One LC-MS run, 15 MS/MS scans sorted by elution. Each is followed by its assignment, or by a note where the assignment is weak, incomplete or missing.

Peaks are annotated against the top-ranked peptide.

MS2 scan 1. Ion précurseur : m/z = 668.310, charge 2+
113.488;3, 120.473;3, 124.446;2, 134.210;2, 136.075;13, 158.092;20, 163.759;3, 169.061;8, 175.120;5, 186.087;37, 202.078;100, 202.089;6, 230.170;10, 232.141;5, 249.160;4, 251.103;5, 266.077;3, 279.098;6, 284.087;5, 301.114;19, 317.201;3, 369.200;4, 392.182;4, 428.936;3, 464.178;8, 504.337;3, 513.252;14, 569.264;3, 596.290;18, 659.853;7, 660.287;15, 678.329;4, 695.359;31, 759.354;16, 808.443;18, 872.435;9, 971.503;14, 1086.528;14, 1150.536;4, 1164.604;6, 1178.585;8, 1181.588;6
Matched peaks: 175.120 [y1 +R]; 232.141 [y2 +G]; 369.200 [y3 +H]; 513.252 [y5 +GS]; 660.287 [y6 +M[+15.9949]]; 759.354 [y7 +V]; 872.435 [y8 +I]; 1150.536 [y10 +DY]; 186.087 [b2 +NA]; 301.114 [b3 +D]; 464.178 [b4 +Y]; 596.290 [y6-CH4SO]; 695.359 [y7-CH4SO]; 808.443 [y8-CH4SO]; 971.503 [y9-CH4SO]; 1086.528 [y10-CH4SO]; 169.061 [b2-NH3]; 284.087 [b3-NH3]; 158.092 [a2]; 392.182 [internal DYI]; 136.075 [Imm-Y]
Sequences that fit:
* NADYIVM[+15.9949]GSHGR [0.99]
Matched intensity: 60%; Backbone bonds with an ion: 9 of 11

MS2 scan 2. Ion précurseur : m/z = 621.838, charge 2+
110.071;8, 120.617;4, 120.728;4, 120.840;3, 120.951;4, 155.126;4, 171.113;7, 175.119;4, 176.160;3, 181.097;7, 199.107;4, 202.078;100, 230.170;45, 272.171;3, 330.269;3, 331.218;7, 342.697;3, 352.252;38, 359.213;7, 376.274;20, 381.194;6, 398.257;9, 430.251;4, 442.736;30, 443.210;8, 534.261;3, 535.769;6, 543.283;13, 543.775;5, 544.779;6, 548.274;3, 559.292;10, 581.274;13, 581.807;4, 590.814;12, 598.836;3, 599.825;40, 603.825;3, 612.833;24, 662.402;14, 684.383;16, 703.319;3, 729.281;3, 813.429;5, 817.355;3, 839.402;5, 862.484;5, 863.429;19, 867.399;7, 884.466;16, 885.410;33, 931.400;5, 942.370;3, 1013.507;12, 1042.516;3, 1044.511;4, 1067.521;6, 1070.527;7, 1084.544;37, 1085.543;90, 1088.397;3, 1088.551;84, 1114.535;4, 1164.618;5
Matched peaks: 376.274 [y1 +K[+229.1629]]; 662.402 [y4 +GTQ]; 813.429 [y5 +E[+21.9819]]; 884.466 [y6 +A]; 442.736 [y6^2]; 359.213 [b1 +[+229.1629]-E]; 430.251 [b2 +A]; 581.274 [b3 +E[+21.9819]]; 867.399 [b6 +GTQ]; 331.218 [a1]; 839.402 [a6]; 612.833 [p-H2O^2]; 230.170 [intact tag]
Sequences that fit:
* [+229.1629]-EAEGTQK[+229.1629] and a sodium ion in place of a proton (+21.982 Da), position not fixed by the fragments [0.90]

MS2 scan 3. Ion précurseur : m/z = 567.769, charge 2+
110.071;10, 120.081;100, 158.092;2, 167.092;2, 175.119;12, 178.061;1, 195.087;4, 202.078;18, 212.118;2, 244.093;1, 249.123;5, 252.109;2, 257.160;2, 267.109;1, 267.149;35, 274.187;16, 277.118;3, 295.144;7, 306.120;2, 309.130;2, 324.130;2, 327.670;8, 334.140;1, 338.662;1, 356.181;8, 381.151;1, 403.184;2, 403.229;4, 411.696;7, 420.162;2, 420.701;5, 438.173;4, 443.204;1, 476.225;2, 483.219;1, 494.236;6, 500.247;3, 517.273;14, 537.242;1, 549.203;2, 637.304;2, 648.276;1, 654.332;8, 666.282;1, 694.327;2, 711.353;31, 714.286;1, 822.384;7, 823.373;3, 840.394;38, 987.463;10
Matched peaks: 175.119 [y1 +R]; 274.187 [y2 +V]; 403.229 [y3 +E]; 517.273 [y4 +N]; 654.332 [y5 +H]; 327.670 [y5^2]; 711.353 [y6 +G]; 356.181 [y6^2]; 840.394 [y7 +E]; 420.701 [y7^2]; 987.463 [y8 +F]; 494.236 [y8^2]; 295.144 [b2 +FF]; 158.092 [y1-NH3]; 257.160 [y2-NH3]; 500.247 [y4-NH3]; 637.304 [y5-NH3]; 694.327 [y6-NH3]; 822.384 [y7-H2O]; 823.373 [y7-NH3]; 411.696 [y7-H2O^2]; 267.149 [a2]; 167.092 [internal GH-CO]; 195.087 [internal GH]; 244.093 [internal NE]; 249.123 [internal FE-CO]; 252.109 [internal HN]; 277.118 [internal FE]; 306.120 [internal EGH-H2O]; 309.130 [internal GHN]; 324.130 [internal EGH]; 334.140 [internal FEG]; 381.151 [internal HNE]; 438.173 [internal EGHN]; 110.071 [Imm-H]; 120.081 [Imm-F]
Sequences that fit:
* FFEGHNEVR [0.99]
Matched intensity: 90%; Backbone bonds with an ion: 8 of 8

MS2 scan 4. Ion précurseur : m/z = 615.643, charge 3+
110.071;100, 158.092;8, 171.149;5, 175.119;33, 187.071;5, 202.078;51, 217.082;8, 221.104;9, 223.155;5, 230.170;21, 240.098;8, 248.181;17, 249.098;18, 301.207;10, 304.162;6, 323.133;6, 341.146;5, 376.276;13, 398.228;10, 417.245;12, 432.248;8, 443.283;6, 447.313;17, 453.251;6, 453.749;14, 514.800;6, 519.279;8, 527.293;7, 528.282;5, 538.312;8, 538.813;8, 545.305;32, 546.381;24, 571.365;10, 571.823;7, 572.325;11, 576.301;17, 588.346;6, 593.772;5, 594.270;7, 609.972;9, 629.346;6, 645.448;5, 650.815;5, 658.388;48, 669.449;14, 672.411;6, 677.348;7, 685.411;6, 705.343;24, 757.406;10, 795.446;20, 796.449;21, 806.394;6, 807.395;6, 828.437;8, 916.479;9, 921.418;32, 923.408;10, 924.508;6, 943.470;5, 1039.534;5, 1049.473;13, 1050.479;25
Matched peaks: 175.119 [y1 +R]; 304.162 [y2 +E]; 417.245 [y3 +L]; 545.305 [y4 +Q]; 658.388 [y5 +L]; 795.446 [y6 +H]; 398.228 [y6^2]; 301.207 [b1 +[+229.1629]-A]; 432.248 [b2 +M]; 519.279 [b3 +S]; 576.301 [b4 +G]; 705.343 [b5 +E]; 806.394 [b6 +T]; 921.418 [b7 +D]; 1049.473 [b8 +Q]; 593.772 [b9^2 +H]; 158.092 [y1-NH3]; 527.293 [y4-H2O]; 528.282 [y4-NH3]; 453.251 [y7-H2O^2]; 677.348 [a5]; 187.071 [internal GE]; 217.082 [internal TD]; 110.071 [Imm-H]; 230.170 [intact tag]; 453.749 [y7-H2O^2 M+1]; 594.270 [b9^2 M+1]; 796.449 [y6 M+1]; 807.395 [b6 M+1]; 1050.479 [b8 M+1]
Sequences that fit:
* [+229.1629]-AMSGETDQHLQLER at M+1 [0.99]
Matched intensity: 60%; Backbone bonds with an ion: 13 of 13

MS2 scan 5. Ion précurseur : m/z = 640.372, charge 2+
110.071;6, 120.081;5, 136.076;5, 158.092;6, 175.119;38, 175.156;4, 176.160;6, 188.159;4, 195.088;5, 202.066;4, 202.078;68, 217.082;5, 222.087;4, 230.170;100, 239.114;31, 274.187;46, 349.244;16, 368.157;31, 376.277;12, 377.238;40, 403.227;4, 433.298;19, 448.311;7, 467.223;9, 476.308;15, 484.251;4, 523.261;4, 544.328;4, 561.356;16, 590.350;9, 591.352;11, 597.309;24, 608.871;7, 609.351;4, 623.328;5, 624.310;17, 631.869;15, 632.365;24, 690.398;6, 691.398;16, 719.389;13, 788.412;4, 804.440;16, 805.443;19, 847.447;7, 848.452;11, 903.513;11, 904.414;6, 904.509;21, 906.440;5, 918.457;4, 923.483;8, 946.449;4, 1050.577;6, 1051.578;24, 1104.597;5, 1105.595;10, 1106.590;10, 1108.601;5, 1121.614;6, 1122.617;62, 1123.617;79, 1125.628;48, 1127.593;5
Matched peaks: 376.277 [y1 +K[+229.1629]]; 433.298 [y2 +G]; 561.356 [y3 +Q]; 690.398 [y4 +E]; 804.440 [y5 +N]; 903.513 [y6 +V]; 377.238 [b1 +[+229.1629]-F]; 476.308 [b2 +V]; 590.350 [b3 +N]; 719.389 [b4 +E]; 847.447 [b5 +Q]; 544.328 [y3-NH3]; 349.244 [a1]; 448.311 [a2]; 691.398 [a4]; 120.081 [Imm-F]; 230.170 [intact tag]
Sequences that fit:
* [+229.1629]-FVNEQGK[+229.1629] [0.99]
Matched intensity: 30%; Backbone bonds with an ion: 6 of 6

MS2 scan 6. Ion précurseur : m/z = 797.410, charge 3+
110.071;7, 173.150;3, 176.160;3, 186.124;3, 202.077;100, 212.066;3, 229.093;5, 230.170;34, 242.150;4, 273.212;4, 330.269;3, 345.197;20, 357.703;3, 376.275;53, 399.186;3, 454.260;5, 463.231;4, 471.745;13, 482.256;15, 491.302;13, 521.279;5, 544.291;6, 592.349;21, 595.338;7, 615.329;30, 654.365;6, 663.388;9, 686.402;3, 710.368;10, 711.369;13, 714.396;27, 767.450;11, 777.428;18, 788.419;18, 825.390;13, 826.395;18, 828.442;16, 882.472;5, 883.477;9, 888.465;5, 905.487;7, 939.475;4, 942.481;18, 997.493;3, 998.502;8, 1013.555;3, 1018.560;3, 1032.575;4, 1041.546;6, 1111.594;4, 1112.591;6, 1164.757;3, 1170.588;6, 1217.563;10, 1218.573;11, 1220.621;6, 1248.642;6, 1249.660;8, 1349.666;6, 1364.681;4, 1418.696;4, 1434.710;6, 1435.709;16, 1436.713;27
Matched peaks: 376.275 [y1 +K[+229.1629]]; 491.302 [y2 +D]; 592.349 [y3 +T]; 663.388 [y4 +A]; 777.428 [y5 +N]; 905.487 [y6 +Q]; 1018.560 [y7 +L]; 1220.621 [y9 +N[+0.9840]S]; 1349.666 [y10 +E]; 544.291 [b3 +[+229.1629]-AEN]; 615.329 [b4 +A]; 714.396 [b5 +V]; 828.442 [b6 +N]; 942.481 [b7 +N]; 1041.546 [b8 +V]; 1170.588 [b9 +E]; 273.212 [a1]; 686.402 [a5]; 1013.555 [a8]; 230.170 [intact tag]
Sequences that fit:
* [+229.1629]-AENAVNNVEN[+0.9840]SLQNATDK[+229.1629] [0.95]
Matched intensity: 40%; Backbone bonds with an ion: 14 of 17

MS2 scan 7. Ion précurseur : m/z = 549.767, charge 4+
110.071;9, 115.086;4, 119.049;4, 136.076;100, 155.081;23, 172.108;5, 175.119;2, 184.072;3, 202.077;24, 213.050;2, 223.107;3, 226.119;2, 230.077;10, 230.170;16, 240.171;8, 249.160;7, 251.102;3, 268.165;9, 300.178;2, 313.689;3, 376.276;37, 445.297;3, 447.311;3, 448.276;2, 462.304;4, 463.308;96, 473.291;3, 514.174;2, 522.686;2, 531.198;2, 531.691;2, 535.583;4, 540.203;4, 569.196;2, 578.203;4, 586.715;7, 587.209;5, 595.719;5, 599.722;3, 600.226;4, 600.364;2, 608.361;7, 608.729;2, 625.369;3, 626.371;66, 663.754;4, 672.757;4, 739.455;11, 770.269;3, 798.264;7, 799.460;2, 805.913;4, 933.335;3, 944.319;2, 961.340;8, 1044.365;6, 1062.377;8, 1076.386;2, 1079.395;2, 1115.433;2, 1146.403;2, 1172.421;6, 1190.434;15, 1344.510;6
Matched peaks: 376.276 [y1 +K[+229.1629]]; 463.308 [y2 +S]; 626.371 [y3 +Y]; 313.689 [y3^2]; 739.455 [y4 +L]; 230.077 [b2 +ND]; 798.264 [b7]; 1062.377 [b9 +YT]; 531.691 [b9^2]; 1190.434 [b10 +Q]; 595.719 [b10^2]; 1344.510 [b12 +PG]; 672.757 [b12^2]; 445.297 [y2-H2O]; 608.361 [y3-H2O]; 213.050 [b2-NH3]; 1044.365 [b9-H2O]; 522.686 [b9-H2O^2]; 1172.421 [b10-H2O]; 586.715 [b10-H2O^2]; 587.209 [b10-NH3^2]; 663.754 [b12-H2O^2]; 770.269 [a7]; 155.081 [internal PG]; 223.107 [internal YS-CO]; 226.119 [internal QP]; 251.102 [internal YS]; 268.165 [internal PGL]; 110.071 [Imm-H]; 136.076 [Imm-Y]; 230.170 [intact tag]
Sequences that fit:
* NDNDSDHYTQPGLLYSK[+229.1629] [0.99]
Matched intensity: 79%; Backbone bonds with an ion: 9 of 16

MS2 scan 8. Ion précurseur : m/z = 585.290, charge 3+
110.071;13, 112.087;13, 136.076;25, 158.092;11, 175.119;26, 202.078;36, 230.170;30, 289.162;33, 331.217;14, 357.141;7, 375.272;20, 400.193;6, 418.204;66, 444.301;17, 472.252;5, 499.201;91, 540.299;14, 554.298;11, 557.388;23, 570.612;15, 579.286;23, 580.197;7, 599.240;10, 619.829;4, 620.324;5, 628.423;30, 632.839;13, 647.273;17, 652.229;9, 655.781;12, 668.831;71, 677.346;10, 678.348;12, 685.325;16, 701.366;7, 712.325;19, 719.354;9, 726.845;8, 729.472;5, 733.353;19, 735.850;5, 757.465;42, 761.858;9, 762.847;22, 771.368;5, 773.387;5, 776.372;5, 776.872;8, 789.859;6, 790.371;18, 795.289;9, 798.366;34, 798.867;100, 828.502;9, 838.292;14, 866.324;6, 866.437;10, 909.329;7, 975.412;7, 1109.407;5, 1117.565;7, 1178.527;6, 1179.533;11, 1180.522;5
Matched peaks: 175.119 [y1 +R]; 289.162 [y3 +GG]; 418.204 [y4 +E]; 647.273 [y7 +GGD]; 499.201 [y11^2]; 599.240 [y13^2 +AE]; 655.781 [y14^2 +L]; 712.325 [y15^2 +L]; 331.217 [b1 +[+229.1629]-T]; 444.301 [b2 +L]; 557.388 [b3 +L]; 628.423 [b4 +A]; 757.465 [b5 +E]; 828.502 [b6 +A]; 158.092 [y1-NH3]; 400.193 [y4-H2O]; 838.292 [y9-NH3]; 909.329 [y10-NH3]; 1109.407 [y12-NH3]; 729.472 [a5]; 579.286 [p-H2O^3]; 112.087 [Imm-R-NH3]; 230.170 [intact tag]
Sequences that fit:
* [+229.1629]-TLLAEAAGEGGDEGGR with a sodium ion in place of a proton (+21.982 Da); the site is not settled [0.90]

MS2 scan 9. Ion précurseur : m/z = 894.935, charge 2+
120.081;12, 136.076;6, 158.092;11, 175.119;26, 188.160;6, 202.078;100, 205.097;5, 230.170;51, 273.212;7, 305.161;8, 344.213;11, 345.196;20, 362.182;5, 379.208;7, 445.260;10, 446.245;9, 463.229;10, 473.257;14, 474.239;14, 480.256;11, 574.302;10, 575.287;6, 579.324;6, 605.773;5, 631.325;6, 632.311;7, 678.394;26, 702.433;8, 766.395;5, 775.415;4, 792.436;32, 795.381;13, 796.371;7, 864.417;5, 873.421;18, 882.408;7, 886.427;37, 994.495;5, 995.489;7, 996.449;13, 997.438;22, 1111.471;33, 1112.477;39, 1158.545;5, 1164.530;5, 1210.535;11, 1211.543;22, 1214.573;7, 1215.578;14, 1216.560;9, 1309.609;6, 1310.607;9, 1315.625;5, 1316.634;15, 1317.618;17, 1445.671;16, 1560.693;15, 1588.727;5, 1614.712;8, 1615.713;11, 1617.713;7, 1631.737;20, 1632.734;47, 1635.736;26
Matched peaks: 175.119 [y1 +R]; 379.208 [y3 +GF]; 678.394 [y6 +IVS]; 792.436 [y7 +N]; 994.495 [y9 +SD]; 1214.573 [y11 +GY]; 1315.625 [y12 +T]; 345.196 [b1 +[+229.1629]-N[+0.9840]]; 474.239 [b2 +E]; 575.287 [b3 +T]; 632.311 [b4 +G]; 795.381 [b5 +Y]; 882.408 [b6 +S]; 997.438 [b7 +D]; 1111.471 [b8 +N]; 158.092 [y1-NH3]; 305.161 [y2-NH3]; 362.182 [y3-NH3]; 775.415 [y7-NH3]; 446.245 [a2]; 886.427 [p-NH3^2]; 120.081 [Imm-F]; 136.076 [Imm-Y]; 230.170 [intact tag]; 1112.477 [b8 M+1]
Sequences that fit:
* [+229.1629]-N[+0.9840]ETGYSDNIVSGFR [0.85]
* [+229.1629]-N[+0.9840]ETGYSDNVISGFR [0.10]
The peaks leave doubt about the order of one residue pair.
Matched intensity: 44%; Backbone bonds with an ion: 10 of 13

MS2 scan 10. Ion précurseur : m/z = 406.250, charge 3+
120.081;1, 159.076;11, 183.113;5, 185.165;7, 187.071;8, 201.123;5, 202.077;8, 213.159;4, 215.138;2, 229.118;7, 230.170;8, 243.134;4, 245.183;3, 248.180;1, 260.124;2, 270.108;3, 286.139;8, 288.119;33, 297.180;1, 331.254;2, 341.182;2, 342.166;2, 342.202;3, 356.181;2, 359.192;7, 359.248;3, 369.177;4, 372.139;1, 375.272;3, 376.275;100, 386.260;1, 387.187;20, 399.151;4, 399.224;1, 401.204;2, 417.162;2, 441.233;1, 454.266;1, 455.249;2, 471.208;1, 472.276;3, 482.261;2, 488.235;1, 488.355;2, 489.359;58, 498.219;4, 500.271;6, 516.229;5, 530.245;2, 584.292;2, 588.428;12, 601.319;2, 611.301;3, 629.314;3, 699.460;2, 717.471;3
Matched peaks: 376.275 [y1 +K[+229.1629]]; 489.359 [y2 +I]; 245.183 [y2^2]; 588.428 [y3 +V]; 717.471 [y4 +E]; 159.076 [b2 +TG]; 288.119 [b3 +E]; 387.187 [b4 +V]; 500.271 [b5 +I]; 629.314 [b6 +E]; 359.248 [y1-NH3]; 699.460 [y4-H2O]; 270.108 [b3-H2O]; 369.177 [b4-H2O]; 482.261 [b5-H2O]; 611.301 [b6-H2O]; 260.124 [a3]; 359.192 [a4]; 472.276 [a5]; 601.319 [a6]; 185.165 [internal VI-CO]; 187.071 [internal GE]; 201.123 [internal EV-CO]; 213.159 [internal VI]; 215.138 [internal IE-CO]; 229.118 [internal EV]; 243.134 [internal IE]; 286.139 [internal GEV]; 342.202 [internal EVI]; 399.224 [internal GEVI]; 230.170 [intact tag]
Sequences that fit:
* TGEVIEVIK[+229.1629] [0.99]
Matched intensity: 85%; Backbone bonds with an ion: 7 of 8

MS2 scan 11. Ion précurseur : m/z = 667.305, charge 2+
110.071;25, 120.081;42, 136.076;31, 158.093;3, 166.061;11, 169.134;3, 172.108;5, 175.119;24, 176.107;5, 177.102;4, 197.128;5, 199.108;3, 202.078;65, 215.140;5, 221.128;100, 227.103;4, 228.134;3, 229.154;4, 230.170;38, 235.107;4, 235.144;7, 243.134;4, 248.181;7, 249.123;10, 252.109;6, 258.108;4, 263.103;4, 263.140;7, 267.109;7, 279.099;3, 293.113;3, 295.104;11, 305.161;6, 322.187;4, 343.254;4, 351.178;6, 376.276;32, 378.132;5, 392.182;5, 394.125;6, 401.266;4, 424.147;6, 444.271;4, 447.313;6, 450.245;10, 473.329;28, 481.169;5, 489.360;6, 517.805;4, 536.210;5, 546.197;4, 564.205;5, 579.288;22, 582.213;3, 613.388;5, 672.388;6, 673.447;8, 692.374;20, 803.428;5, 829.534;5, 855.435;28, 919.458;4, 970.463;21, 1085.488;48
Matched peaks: 175.119 [y1 +R]; 322.187 [y2 +F]; 450.245 [y3 +Q]; 579.288 [y4 +E]; 692.374 [y5 +I]; 855.435 [y6 +Y]; 970.463 [y7 +D]; 1085.488 [y8 +D]; 249.123 [b2 +TF]; 158.093 [y1-NH3]; 305.161 [y2-NH3]; 221.128 [a2]; 215.140 [internal IE-CO]; 235.107 [internal FD-CO]; 243.134 [internal IE]; 258.108 [internal EQ]; 263.103 [internal FD]; 279.099 [internal DY]; 378.132 [internal FDD]; 392.182 [internal DYI]; 394.125 [internal DDY]; 120.081 [Imm-F]; 136.076 [Imm-Y]
Sequences that fit:
* TFDDYIEQFR [0.99]
Matched intensity: 52%; Backbone bonds with an ion: 8 of 9

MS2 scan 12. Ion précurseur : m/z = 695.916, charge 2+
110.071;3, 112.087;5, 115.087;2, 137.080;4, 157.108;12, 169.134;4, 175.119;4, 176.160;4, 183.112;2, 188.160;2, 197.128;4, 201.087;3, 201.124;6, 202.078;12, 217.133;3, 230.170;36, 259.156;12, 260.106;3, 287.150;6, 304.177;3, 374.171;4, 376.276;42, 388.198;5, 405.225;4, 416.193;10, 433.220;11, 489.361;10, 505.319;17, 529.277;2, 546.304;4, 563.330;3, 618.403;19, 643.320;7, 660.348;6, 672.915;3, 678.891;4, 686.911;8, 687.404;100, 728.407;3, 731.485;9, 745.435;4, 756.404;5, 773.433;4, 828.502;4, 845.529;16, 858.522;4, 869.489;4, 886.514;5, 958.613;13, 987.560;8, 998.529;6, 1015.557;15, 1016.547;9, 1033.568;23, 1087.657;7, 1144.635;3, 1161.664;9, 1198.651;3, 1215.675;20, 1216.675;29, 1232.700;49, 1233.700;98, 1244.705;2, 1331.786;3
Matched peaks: 376.276 [y1 +K[+229.1629]]; 505.319 [y2 +E]; 618.403 [y3 +L]; 731.485 [y4 +L]; 845.529 [y5 +N]; 958.613 [y6 +I]; 1087.657 [y7 +E]; 304.177 [b2 +RF]; 433.220 [b3 +E]; 546.304 [b4 +I]; 660.348 [b5 +N]; 773.433 [b6 +L]; 886.514 [b7 +L]; 1015.557 [b8 +E]; 828.502 [y5-NH3]; 287.150 [b2-NH3]; 416.193 [b3-NH3]; 529.277 [b4-NH3]; 643.320 [b5-NH3]; 756.404 [b6-NH3]; 869.489 [b7-NH3]; 998.529 [b8-NH3]; 405.225 [a3]; 745.435 [a6]; 858.522 [a7]; 987.560 [a8]; 686.911 [p-H2O^2]; 687.404 [p-NH3^2]; 112.087 [Imm-R-NH3]; 230.170 [intact tag]
Sequences that fit:
* RFEINLLEK[+229.1629] [0.99]
Matched intensity: 52%; Backbone bonds with an ion: 7 of 8

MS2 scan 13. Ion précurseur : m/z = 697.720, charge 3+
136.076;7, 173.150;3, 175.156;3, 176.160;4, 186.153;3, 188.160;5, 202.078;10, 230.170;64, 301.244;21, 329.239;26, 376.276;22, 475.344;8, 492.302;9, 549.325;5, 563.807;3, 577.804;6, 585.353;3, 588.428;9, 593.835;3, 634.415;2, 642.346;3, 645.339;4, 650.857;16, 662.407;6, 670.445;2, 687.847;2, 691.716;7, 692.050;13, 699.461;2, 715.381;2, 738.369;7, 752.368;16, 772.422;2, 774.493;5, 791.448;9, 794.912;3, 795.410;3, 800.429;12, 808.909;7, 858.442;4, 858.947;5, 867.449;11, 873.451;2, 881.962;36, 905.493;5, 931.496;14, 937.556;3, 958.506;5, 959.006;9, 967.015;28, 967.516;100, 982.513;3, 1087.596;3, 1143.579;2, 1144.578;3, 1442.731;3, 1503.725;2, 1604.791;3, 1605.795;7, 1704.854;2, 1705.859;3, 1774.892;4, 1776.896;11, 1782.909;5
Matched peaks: no ion series assigned
Sequences that fit: unidentified

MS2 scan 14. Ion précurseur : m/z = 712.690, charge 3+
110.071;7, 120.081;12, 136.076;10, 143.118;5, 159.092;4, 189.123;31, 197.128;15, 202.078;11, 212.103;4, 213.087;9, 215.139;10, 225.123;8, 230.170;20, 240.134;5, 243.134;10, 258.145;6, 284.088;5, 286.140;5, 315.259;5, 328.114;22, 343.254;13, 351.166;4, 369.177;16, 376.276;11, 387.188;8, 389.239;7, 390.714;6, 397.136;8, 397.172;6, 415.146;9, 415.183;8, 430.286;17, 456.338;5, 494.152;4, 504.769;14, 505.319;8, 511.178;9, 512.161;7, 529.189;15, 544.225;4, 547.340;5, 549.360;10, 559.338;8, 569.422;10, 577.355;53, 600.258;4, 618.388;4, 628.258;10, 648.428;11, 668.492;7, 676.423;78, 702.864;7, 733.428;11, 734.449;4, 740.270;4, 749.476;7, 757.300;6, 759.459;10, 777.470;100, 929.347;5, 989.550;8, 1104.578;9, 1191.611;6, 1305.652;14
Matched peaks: 189.123 [y2 +IG]; 343.254 [b1 +[+229.1629]-L]; 430.286 [b2 +S]; 577.355 [b3 +F]; 676.423 [b4 +V]; 777.470 [b5 +T]; 989.550 [b7 +PD]; 1104.578 [b8 +D]; 1191.611 [b9 +S]; 1305.652 [b10 +N]; 759.459 [b5-H2O]; 315.259 [a1]; 549.360 [a3]; 648.428 [a4]; 749.476 [a5]; 213.087 [internal PD]; 215.139 [internal IE-CO]; 225.123 [internal IE-H2O]; 243.134 [internal IE]; 286.140 [internal N[+0.9840]GI]; 328.114 [internal PDD]; 415.146 [internal PDDS]; 415.183 [internal EN[+0.9840]GI]; 529.189 [internal PDDSN]; 628.258 [internal PDDSNV]; 120.081 [Imm-F]; 230.170 [intact tag]
Sequences that fit:
* [+229.1629]-LSFVTPDDSNVEN[+0.9840]GIEIG [0.90]
Matched intensity: 66%; Backbone bonds with an ion: 10 of 17

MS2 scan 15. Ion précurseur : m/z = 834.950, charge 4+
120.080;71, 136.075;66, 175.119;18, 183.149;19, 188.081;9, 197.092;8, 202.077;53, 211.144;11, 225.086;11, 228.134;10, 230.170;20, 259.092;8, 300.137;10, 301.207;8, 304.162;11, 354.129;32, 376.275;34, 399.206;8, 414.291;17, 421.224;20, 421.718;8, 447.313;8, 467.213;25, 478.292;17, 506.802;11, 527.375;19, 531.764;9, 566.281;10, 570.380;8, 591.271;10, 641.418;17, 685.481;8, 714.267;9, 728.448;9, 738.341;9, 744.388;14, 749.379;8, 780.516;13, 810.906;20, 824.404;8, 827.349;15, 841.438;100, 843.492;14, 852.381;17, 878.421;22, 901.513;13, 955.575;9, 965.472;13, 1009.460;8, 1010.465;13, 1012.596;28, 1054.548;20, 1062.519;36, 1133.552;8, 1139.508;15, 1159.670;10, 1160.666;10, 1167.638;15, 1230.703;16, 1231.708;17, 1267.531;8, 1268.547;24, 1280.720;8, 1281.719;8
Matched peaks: 175.119 [y1 +R]; 304.162 [y2 +E]; 744.388 [y6]; 841.438 [y7 +P]; 421.224 [y7^2]; 1054.548 [y9 +NV]; 1167.638 [y10 +L]; 1280.720 [y11 +I]; 301.207 [b1 +[+229.1629]-A]; 414.291 [b2 +I]; 527.375 [b3 +I]; 641.418 [b4 +N]; 728.448 [b5 +S]; 955.575 [b7 +NL]; 1012.596 [b8 +G]; 1159.670 [b9 +F]; 1230.703 [b10 +A]; 120.080 [Imm-F]; 230.170 [intact tag]; 1160.666 [b9 M+1]; 1231.708 [b10 M+1]; 1281.719 [y11 M+1]
Sequences that fit:
* [+229.1629]-AIINSNLGFAPSNNGENIILNVPPLTEER at M+1 [0.85]
* [+229.1629]-AIINSNLGFAPSNN[+0.9840]GENIILNVPPLTEER [0.10]
The 1 Da shift has two readings: isotope or deamidation.
Matched intensity: 41%; Backbone bonds with an ion: 16 of 28

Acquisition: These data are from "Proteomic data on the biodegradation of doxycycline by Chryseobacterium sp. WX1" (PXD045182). Sample from Chryseobacterium sp. P567. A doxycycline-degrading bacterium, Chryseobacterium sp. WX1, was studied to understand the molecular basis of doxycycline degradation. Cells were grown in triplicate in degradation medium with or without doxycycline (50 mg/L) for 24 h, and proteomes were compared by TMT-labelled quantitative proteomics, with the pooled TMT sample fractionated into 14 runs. Sample details: strain: WX1; material: cells; time: 24 h; medium: doxycycline degradation medium. The digestion used trypsin. Instrument used: Orbitrap Exploris 480. Fragmentation used: HCD.